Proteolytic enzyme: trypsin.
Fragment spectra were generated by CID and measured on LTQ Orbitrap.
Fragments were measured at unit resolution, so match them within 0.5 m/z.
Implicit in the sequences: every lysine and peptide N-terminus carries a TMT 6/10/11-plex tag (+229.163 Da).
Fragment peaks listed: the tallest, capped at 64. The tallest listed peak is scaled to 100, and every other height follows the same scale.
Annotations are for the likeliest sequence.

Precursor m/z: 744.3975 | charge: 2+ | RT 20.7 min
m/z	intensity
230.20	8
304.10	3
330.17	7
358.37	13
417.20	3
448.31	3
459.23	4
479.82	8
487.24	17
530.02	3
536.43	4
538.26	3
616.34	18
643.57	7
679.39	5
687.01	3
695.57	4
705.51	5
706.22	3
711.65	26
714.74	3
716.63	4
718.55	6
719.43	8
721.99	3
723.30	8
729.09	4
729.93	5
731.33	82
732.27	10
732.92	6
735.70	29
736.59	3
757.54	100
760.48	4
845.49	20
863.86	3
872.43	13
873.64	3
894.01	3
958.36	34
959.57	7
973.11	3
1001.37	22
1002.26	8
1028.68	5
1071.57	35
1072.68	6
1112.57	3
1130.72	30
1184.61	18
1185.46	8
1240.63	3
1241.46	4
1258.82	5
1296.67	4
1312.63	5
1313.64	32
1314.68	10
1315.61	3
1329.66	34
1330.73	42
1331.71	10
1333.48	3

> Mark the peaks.
304.10 = y2; 417.20 = y3; 757.54 = y6; 872.43 = y7; 1001.37 = y8; 1130.72 = y9; 358.37 = b1; 487.24 = b2; 616.34 = b3; 731.33 = b4; 845.49 = b5; 958.36 = b6; 1071.57 = b7; 1184.61 = b8; 1313.64 = b9; 1112.57 = y9-H2O; 1296.67 = b9-NH3; 330.17 = a1; 459.23 = a2; 735.70 = p-H2O 2+; 732.27 = b4 M+1; 1002.26 = y8 M+1; 1072.68 = b7 M+1; 1185.46 = b8 M+1; 1314.68 = b9 M+1

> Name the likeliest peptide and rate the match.
#1 QEEDNLLIER	99%

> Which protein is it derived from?
Protein timeless homolog (TIMELESS, Q9UNS1), residues 149 to 158.

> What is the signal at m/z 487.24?
That's b2 at m/z 487.24, in other words the first 2 residues (QE), charge 1+.

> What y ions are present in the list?
y2, y3, y6, y7, y8 and y9.

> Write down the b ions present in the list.
b1, b2, b3, b4, b5, b6, b7, b8 and b9.